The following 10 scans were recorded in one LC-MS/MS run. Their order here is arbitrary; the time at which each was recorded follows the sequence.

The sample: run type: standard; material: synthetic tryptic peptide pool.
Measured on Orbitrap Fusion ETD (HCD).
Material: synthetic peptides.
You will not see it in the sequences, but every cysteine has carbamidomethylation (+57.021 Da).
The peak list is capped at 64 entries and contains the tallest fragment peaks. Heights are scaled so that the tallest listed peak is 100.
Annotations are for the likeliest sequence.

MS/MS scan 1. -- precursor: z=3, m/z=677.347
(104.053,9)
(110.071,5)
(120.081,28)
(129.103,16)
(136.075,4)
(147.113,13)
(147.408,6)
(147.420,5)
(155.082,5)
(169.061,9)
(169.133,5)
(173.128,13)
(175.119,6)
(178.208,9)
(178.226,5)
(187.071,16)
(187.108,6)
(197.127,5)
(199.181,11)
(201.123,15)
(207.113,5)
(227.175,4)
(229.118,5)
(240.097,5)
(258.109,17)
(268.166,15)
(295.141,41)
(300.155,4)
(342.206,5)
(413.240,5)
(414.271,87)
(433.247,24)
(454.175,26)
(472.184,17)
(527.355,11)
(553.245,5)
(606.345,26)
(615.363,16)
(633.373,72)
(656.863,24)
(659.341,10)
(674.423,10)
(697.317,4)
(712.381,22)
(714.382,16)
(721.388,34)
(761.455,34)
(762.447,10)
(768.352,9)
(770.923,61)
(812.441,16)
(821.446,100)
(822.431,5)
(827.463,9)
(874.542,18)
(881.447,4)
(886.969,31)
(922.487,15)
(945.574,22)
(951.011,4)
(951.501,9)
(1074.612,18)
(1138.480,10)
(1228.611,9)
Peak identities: 147.113 y1; 414.271 y4; 527.355 y5; 674.423 y6; 761.455 y7; 874.542 y8; 945.574 y9; 1074.612 y10; 606.345 y11^2; 656.863 y12^2; 721.388 y13^2; 770.923 y14^2; 821.446 y15^2; 886.969 y16^2; 922.487 y17^2; 187.071 b2; 258.109 b3; 129.103 y1-H2O; 712.381 y13-H2O^2; 812.441 y15-H2O^2; 169.061 b2-H2O; 240.097 b3-H2O; 472.184 b5-H2O; 1138.480 b11-H2O; 155.082 internal PG; 173.128 internal TV-CO; 201.123 internal TV; 229.118 internal VE; 268.166 internal LPG; 104.053 imm(M); 110.071 imm(H); 120.081 imm(F); 762.447 y7+i
Interpretation: EGAMTVETHEALSFLPGLK
Conf.: 99%
Recorded at 47.1 min

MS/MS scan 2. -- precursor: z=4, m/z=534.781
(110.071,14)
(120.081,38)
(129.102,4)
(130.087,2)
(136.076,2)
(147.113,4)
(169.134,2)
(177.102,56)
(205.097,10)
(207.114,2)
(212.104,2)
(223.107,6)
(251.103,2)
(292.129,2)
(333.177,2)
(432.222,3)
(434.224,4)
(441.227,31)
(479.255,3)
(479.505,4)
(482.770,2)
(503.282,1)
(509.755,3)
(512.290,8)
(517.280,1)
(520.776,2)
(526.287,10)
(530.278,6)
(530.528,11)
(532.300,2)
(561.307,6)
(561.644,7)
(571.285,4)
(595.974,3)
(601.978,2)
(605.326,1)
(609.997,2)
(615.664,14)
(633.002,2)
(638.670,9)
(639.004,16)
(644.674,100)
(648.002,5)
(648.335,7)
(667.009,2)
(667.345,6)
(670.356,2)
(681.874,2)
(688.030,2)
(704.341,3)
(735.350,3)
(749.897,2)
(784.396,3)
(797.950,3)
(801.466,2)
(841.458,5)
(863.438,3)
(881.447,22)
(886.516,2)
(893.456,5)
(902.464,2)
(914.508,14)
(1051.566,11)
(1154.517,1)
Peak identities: 147.113 y1; 333.177 y3; 434.224 y4; 571.285 y5; 670.356 y6; 784.396 y7; 881.447 y8; 441.227 y8^2; 509.755 y9^2; 797.950 y14^2; 532.300 y14^3; 841.458 y15^2; 561.307 y15^3; 615.664 y16^3; 644.674 y17^3; 205.097 b2; 292.129 b3; 902.464 b16^2; 601.978 b16^3; 129.102 y1-H2O; 130.087 y1-NH3; 863.438 y8-H2O; 432.222 y8-H2O^2; 893.456 b16-H2O^2; 177.102 a2; 530.278 p-H2O^4; 530.528 p-NH3^4; 212.104 internal PN; 223.107 internal SY-CO; 251.103 internal SY; 110.071 imm(H); 120.081 imm(F); 136.076 imm(Y); 561.644 y15^3+i
Interpretation: GFSYSPRLPLHPNVHTGEK
Conf.: 99%
Recorded at 28.8 min

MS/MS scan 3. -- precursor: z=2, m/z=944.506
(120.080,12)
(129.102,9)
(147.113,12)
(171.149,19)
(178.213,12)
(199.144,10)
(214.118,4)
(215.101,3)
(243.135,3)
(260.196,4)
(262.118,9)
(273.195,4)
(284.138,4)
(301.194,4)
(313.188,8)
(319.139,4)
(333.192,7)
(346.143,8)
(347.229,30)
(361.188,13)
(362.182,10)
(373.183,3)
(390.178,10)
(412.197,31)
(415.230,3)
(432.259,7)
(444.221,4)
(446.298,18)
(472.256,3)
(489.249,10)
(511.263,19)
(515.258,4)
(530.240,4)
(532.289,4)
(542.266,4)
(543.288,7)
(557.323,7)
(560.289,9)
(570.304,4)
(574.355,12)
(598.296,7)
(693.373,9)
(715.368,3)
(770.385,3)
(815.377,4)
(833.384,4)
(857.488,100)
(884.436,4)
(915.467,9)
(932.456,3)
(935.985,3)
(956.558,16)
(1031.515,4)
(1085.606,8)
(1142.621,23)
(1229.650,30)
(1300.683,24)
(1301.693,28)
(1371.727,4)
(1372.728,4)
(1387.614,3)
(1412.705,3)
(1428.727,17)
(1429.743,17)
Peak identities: 147.113 y1; 260.196 y2; 347.229 y3; 446.298 y4; 574.355 y5; 857.488 y7; 956.558 y8; 1085.606 y9; 1142.621 y10; 1229.650 y11; 1300.683 y12; 1371.727 y13; 1428.727 y14; 199.144 b2; 313.188 b4; 932.456 b11; 1031.515 b12; 129.102 y1-H2O; 557.323 y5-NH3; 570.304 b7-H2O; 171.149 a2; 935.985 p-NH3^2; 214.118 internal VGG; 262.118 internal GGF; 284.138 internal PW; 319.139 internal GGFG; 361.188 internal VGGF; 412.197 internal PWQ; 511.263 internal VPWQ; 598.296 internal PWQVS; 120.080 imm(F); 1301.693 y12+i; 1372.728 y13+i; 1429.743 y14+i
Interpretation: VVGGFGAASGEVPWQVSLK
Conf.: 99%
Recorded at 46.0 min

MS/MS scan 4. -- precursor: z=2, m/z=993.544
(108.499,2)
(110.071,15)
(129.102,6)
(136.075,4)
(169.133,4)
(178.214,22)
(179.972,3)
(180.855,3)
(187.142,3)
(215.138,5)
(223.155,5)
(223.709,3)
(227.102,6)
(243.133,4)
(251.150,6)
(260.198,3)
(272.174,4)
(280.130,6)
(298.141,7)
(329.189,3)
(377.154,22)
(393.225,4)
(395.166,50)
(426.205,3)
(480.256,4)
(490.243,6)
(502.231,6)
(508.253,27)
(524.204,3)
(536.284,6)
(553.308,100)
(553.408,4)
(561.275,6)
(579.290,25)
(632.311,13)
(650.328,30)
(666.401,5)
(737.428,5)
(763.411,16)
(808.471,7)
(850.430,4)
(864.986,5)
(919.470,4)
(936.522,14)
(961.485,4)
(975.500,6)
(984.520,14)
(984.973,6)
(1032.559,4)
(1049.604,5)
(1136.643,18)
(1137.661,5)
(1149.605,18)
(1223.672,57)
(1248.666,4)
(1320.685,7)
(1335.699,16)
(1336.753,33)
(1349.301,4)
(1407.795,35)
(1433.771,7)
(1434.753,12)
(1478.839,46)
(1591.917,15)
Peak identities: 272.174 y2; 553.308 y5; 666.401 y6; 737.428 y7; 808.471 y8; 936.522 y9; 1049.604 y10; 1136.643 y11; 1223.672 y12; 1336.753 y13; 1407.795 y14; 1478.839 y15; 1591.917 y16; 864.986 y17^2; 395.166 b3; 508.253 b4; 579.290 b5; 650.328 b6; 763.411 b7; 850.430 b8; 1320.685 b13; 1433.771 b14; 536.284 y5-NH3; 377.154 b3-H2O; 490.243 b4-H2O; 561.275 b5-H2O; 632.311 b6-H2O; 919.470 b9-H2O; 1032.559 b10-H2O; 480.256 a4; 984.520 p-H2O^2; 223.155 internal HL-CO; 251.150 internal HL; 393.225 internal HLAA; 110.071 imm(H); 1137.661 y11+i
Interpretation: EQHLAALSSLQAALPPSPR
Conf.: 99%
Recorded at 41.1 min

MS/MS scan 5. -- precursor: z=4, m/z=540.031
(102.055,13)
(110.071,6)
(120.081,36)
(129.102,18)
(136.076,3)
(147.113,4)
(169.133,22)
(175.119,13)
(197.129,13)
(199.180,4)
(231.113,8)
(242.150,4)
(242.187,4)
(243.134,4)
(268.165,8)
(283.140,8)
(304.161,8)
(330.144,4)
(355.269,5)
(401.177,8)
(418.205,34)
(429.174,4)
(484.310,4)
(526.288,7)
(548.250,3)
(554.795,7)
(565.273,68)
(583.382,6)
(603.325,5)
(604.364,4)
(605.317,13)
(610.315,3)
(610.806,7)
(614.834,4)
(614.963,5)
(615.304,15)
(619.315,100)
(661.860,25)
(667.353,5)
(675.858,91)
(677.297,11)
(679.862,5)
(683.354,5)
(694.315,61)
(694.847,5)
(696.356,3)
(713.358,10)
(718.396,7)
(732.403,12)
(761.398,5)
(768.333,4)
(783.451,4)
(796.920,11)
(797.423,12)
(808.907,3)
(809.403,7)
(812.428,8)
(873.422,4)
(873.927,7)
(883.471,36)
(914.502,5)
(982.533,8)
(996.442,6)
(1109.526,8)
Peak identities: 175.119 y1; 304.161 y2; 418.205 y3; 565.273 y4; 283.140 y4^2; 694.315 y5; 242.187 b2; 355.269 b3; 484.310 b4; 583.382 b5; 914.502 b8; 526.288 b9^2; 554.795 b10^2; 619.315 b11^2; 675.858 b12^2; 732.403 b13^2; 796.920 b14^2; 401.177 y3-NH3; 548.250 y4-NH3; 169.133 b3-H2O^2; 610.315 b11-H2O^2; 610.806 b11-NH3^2; 243.134 internal IE; 102.055 imm(E); 110.071 imm(H); 120.081 imm(F); 797.423 b14^2+i
Interpretation: KLIEVAEMHGELIEFNER
Conf.: 99%
Recorded at 38.4 min

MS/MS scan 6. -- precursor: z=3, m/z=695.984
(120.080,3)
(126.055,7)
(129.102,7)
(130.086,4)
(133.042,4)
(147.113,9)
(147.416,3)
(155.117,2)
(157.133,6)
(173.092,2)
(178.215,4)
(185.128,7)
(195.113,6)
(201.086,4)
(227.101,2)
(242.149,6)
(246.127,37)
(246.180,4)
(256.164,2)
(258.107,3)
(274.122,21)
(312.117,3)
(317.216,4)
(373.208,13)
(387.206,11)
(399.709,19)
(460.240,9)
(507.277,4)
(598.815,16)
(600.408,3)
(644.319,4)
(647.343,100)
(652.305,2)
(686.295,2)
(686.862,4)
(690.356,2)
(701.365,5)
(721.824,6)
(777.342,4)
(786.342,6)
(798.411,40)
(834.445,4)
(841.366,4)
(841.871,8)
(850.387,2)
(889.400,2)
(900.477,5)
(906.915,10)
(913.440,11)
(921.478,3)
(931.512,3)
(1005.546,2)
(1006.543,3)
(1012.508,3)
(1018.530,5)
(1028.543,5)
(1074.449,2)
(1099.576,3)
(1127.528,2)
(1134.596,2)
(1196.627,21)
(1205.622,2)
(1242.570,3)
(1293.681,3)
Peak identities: 147.113 y1; 246.180 y2; 507.277 y5; 701.365 y7; 798.411 y8; 399.709 y8^2; 913.440 y9; 1012.508 y10; 1127.528 y11; 1242.570 y12; 686.295 y13^2; 721.824 y14^2; 786.342 y15^2; 850.387 y16^2; 906.915 y17^2; 274.122 b2; 387.206 b3; 1074.449 b9; 129.102 y1-H2O; 130.086 y1-NH3; 777.342 y15-H2O^2; 841.366 y16-H2O^2; 841.871 y16-NH3^2; 133.042 a1; 246.127 a2; 173.092 internal EA-CO; 201.086 internal EA; 242.149 internal LQ; 258.107 internal QE
Interpretation: CLLQEAEDDVDPGHSSSVK
Conf.: 99%
Recorded at 34.3 min

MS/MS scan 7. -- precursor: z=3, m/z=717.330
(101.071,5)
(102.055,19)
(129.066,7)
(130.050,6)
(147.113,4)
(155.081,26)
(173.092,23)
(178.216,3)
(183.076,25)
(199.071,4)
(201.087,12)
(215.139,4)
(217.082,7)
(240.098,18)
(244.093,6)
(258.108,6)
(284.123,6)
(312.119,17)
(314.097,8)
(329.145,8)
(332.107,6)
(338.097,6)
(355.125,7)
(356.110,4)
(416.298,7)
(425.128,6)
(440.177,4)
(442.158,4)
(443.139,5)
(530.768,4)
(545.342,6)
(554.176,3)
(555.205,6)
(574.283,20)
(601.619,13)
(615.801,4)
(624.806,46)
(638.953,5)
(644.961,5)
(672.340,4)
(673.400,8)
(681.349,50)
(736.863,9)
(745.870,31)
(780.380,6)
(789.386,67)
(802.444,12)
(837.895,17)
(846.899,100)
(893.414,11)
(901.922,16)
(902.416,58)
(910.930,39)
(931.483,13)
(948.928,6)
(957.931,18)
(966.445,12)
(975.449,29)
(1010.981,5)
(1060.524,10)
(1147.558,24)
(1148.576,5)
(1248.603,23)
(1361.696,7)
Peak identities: 147.113 y1; 416.298 y3; 545.342 y4; 673.400 y5; 802.444 y6; 931.483 y7; 1060.524 y8; 530.768 y8^2; 1147.558 y9; 574.283 y9^2; 1248.603 y10; 624.806 y10^2; 1361.696 y11; 681.349 y11^2; 745.870 y12^2; 789.386 y13^2; 846.899 y14^2; 910.930 y15^2; 975.449 y16^2; 201.087 b2; 615.801 y10-H2O^2; 672.340 y11-H2O^2; 736.863 y12-H2O^2; 780.380 y13-H2O^2; 837.895 y14-H2O^2; 901.922 y15-H2O^2; 902.416 y15-NH3^2; 966.445 y16-H2O^2; 183.076 b2-H2O; 312.119 b3-H2O; 440.177 b4-H2O; 555.205 b5-H2O; 102.055 a1; 173.092 a2; 199.071 internal SE-H2O; 215.139 internal LT; 217.082 internal SE; 240.098 internal EQ-H2O; 244.093 internal QD; 258.108 internal EQ; 314.097 internal DSE-H2O; 329.145 internal AEQ; 332.107 internal DSE; 101.071 imm(Q); 1148.576 y9+i
Interpretation: EAEQDSELTSEEEQERLK
Conf.: 99%
Recorded at 23.4 min

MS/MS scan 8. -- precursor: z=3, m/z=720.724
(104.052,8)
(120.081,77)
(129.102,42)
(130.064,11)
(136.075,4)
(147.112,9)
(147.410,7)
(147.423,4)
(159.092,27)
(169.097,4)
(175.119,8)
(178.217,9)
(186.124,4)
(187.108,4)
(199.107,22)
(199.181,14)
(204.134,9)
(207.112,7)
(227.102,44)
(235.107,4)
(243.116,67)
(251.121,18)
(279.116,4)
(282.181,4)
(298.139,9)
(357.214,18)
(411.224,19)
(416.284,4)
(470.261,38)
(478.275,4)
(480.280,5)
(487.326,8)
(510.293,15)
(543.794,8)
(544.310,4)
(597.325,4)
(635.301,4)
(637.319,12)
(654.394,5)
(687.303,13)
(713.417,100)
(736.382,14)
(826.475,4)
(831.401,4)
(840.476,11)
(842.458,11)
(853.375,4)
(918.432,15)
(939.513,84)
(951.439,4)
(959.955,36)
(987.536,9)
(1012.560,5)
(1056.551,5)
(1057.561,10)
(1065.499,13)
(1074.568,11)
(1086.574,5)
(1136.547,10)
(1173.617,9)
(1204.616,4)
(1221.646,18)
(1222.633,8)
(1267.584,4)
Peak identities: 147.112 y1; 204.134 y2; 416.284 y4; 487.326 y5; 713.417 y7; 357.214 y7^2; 842.458 y8; 939.513 y9; 470.261 y9^2; 1086.574 y10; 543.794 y10^2; 1173.617 y11; 654.394 b6; 840.476 b7; 987.536 b8; 1074.568 b9; 1221.646 b10; 129.102 y1-H2O; 186.124 y2-H2O; 187.108 y2-NH3; 1056.551 b9-H2O; 1057.561 b9-NH3; 1204.616 b10-NH3; 199.107 internal PE-CO; 207.112 internal FS-CO; 227.102 internal PE; 235.107 internal FS; 298.139 internal PEA; 411.224 internal PEAL; 510.293 internal PEALV; 637.319 internal PEPEAL; 120.081 imm(F); 159.092 imm(W); 1222.633 b10+i
Interpretation: IKLGNQWFSFPEPEALVGK
Conf.: 99%
Recorded at 50.5 min

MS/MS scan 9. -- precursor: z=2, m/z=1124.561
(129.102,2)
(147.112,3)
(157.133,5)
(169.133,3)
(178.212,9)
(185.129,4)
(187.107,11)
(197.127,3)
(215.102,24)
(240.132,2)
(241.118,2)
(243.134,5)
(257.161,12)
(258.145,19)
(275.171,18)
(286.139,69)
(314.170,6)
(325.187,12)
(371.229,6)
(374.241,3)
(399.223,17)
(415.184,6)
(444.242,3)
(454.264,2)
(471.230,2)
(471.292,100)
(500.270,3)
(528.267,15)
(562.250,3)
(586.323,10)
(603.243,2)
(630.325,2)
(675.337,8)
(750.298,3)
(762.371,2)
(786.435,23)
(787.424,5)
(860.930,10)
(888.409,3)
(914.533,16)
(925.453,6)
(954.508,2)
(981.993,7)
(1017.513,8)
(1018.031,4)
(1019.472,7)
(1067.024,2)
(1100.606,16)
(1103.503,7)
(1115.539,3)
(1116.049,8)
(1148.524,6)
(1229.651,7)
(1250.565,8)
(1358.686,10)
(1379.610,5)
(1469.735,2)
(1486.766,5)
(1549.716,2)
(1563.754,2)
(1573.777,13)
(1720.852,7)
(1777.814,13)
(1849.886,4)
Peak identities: 147.112 y1; 275.171 y2; 374.241 y3; 471.292 y4; 586.323 y5; 786.435 y7; 914.533 y8; 1100.606 y9; 1229.651 y10; 1358.686 y11; 1486.766 y12; 1573.777 y13; 1720.852 y14; 860.930 y14^2; 1849.886 y15; 925.453 y15^2; 981.993 y16^2; 1017.513 y17^2; 215.102 b2; 286.139 b3; 399.223 b4; 528.267 b5; 675.337 b6; 762.371 b7; 1019.472 b9; 1148.524 b10; 1549.716 b13; 1777.814 b15; 129.102 y1-H2O; 257.161 y2-H2O; 454.264 y4-NH3; 1469.735 y12-NH3; 187.107 a2; 258.145 a3; 371.229 a4; 500.270 a5; 1115.539 p-H2O^2; 1116.049 p-NH3^2; 157.133 internal AI-CO; 169.133 internal PV-CO; 185.129 internal AI; 197.127 internal PV; 243.134 internal IE; 314.170 internal AIE; 325.187 internal PVQ; 444.242 internal KSLD; 1018.031 y17^2+i
Interpretation: DVAIEFSQEEWKSLDPVQK
Conf.: 99%
Recorded at 44.7 min

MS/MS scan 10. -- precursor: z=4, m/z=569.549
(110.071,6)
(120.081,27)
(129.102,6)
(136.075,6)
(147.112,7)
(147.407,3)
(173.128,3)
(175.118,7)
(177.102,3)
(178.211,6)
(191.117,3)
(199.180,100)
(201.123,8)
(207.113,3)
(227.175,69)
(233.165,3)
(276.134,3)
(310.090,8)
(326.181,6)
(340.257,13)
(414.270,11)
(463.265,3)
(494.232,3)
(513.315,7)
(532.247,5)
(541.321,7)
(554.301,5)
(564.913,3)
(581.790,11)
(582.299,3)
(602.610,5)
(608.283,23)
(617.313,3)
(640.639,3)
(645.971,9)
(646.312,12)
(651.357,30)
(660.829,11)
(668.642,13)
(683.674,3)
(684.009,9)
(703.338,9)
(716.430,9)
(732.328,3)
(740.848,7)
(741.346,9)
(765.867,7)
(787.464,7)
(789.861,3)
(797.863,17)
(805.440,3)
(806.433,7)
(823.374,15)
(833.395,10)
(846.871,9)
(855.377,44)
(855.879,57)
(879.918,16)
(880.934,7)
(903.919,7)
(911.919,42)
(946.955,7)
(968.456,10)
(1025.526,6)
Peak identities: 175.118 y1; 554.301 y4; 651.357 y5; 326.181 y5^2; 1025.526 y8; 581.790 y9^2; 617.313 y10^2; 660.829 y11^2; 740.848 y12^2; 494.232 y12^3; 797.863 y13^2; 532.247 y13^3; 855.377 y14^2; 911.919 y15^2; 608.283 y15^3; 968.456 y16^2; 645.971 y16^3; 683.674 y17^3; 227.175 b2; 340.257 b3; 732.328 y12-NH3^2; 765.867 y13-CH4SO^2; 823.374 y14-CH4SO^2; 846.871 y14-NH3^2; 879.918 y15-CH4SO^2; 199.180 a2; 110.071 imm(H); 582.299 y9^2+i; 646.312 y16^3+i; 741.346 y12^2+i; 855.879 y14^2+i
Interpretation: ILLLIDNCSAHNM(+15.99)LPHLER
Conf.: 99%
Recorded at 39.9 min